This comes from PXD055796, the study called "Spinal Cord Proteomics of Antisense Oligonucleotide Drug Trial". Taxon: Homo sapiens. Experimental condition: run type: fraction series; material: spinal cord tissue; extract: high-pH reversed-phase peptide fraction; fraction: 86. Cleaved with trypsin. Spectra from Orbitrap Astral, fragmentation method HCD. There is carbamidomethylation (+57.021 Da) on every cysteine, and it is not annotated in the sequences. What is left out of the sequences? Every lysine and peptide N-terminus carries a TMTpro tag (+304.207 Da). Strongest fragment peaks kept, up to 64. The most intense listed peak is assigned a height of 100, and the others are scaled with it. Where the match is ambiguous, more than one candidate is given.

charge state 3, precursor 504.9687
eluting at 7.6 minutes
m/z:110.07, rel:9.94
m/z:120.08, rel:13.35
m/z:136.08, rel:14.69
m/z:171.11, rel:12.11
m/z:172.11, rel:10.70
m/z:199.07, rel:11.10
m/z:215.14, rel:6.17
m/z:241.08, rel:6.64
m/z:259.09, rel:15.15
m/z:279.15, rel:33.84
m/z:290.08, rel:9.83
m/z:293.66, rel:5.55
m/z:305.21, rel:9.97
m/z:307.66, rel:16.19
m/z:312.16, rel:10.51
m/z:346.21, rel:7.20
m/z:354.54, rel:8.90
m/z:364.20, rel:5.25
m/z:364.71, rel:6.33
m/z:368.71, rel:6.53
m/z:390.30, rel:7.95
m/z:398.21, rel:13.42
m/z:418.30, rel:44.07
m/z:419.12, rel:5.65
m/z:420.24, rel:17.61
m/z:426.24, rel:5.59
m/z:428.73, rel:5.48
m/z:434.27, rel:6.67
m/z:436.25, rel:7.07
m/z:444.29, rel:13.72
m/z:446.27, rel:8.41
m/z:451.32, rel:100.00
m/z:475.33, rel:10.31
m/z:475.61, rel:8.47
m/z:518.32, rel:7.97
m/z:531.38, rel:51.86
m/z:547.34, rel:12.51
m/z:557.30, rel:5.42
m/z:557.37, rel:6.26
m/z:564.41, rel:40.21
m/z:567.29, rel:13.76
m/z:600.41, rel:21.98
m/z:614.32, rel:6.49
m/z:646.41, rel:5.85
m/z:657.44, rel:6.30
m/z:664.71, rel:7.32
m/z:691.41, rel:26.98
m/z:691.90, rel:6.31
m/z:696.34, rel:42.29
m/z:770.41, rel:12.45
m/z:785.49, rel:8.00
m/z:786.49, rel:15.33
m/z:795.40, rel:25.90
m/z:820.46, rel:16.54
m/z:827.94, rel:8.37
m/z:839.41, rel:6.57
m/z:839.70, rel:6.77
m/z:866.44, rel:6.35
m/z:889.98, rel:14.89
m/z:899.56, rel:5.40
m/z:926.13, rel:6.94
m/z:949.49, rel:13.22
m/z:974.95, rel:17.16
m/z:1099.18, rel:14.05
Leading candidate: LICEELK
Probability correct: 80%
Lower-ranked matches: LLCEELK (confidence 20%)
Fragment matches for the first candidate: 305.21: whole tag | 390.30: a(1) | 418.30: b(1) | 419.12: CEE internal | 451.32: y(1) | 531.38: b(2) | 564.41: y(2) | 691.41: b(3) | 820.46: b(4) | 949.49: b(5)